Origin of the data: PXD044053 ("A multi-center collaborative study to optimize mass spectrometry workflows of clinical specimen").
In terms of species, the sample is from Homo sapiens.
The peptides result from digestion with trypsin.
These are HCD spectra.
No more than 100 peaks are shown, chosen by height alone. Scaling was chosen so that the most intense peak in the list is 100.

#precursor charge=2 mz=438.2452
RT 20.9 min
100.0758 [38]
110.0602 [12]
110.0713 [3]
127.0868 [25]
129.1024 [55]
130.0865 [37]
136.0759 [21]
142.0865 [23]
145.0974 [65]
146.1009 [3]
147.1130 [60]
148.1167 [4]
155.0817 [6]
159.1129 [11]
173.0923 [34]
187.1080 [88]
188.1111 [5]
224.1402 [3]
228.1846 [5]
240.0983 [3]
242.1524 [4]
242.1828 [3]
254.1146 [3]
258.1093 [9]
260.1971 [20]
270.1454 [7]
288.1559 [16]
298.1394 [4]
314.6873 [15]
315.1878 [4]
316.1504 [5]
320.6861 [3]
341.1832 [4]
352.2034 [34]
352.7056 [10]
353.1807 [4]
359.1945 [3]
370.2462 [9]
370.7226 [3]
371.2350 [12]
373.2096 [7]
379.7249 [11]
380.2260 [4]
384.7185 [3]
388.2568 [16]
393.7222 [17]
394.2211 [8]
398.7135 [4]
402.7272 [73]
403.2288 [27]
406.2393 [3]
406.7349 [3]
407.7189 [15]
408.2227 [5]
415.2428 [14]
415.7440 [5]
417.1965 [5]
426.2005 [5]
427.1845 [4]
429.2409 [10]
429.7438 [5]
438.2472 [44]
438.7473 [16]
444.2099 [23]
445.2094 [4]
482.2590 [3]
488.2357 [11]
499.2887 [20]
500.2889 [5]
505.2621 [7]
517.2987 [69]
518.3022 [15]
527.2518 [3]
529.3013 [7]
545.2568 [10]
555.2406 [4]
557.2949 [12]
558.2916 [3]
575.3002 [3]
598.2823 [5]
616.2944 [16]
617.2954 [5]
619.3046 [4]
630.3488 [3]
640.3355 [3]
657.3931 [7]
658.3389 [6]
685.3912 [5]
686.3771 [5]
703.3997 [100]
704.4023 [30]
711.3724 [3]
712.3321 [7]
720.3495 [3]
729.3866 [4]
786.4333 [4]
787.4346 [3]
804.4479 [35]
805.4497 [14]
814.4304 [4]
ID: ATK(+58.01)EQLK (likely, 75%)
Neutral mass: 874.476 Da
Peak identities: 147.1130 y1 | 260.1971 y2 | 388.2568 y3 | 517.2987 y4 | 703.3997 y5 | 352.2034 y5(2+) | 804.4479 y6 | 402.7272 y6(2+) | 173.0923 b2 | 359.1945 b3 | 488.2357 b4 | 616.2944 b5 | 129.1024 y1-18 | 130.0865 y1-17 | 370.2462 y3-18 | 499.2887 y4-18 | 685.3912 y5-18 | 686.3771 y5-17 | 786.4333 y6-18 | 393.7222 y6-18(2+) | 155.0817 b2-18 | 341.1832 b3-18 | 598.2823 b5-18 | 711.3724 b6-18 | 145.0974 a2 | 429.2409 prec-18(2+) | 438.2472 prec(2+) | 240.0983 int EQ-18 | 242.1524 int QL | 258.1093 int EQ | 270.1454 int TK(+58.01)-18 | 288.1559 int TK(+58.01) | 298.1394 int K(+58.01)E-18 | 316.1504 int K(+58.01)E | 417.1965 int TK(+58.01)E | 426.2005 int K(+58.01)EQ-18 | 444.2099 int K(+58.01)EQ | 545.2568 int TK(+58.01)EQ | 557.2949 int K(+58.01)EQL | 146.1009 a2+i | 148.1167 y1+i | 352.7056 y5(2+)+i | 394.2211 y6-18(2+)+i | 403.2288 y6(2+)+i | 429.7438 prec-18(2+)+i | 438.7473 prec(2+)+i | 445.2094 int K(+58.01)EQ+i | 500.2889 y4-18+i | 518.3022 y4+i | 617.2954 b5+i | 704.4023 y5+i | 787.4346 y6-18+i | 805.4497 y6+i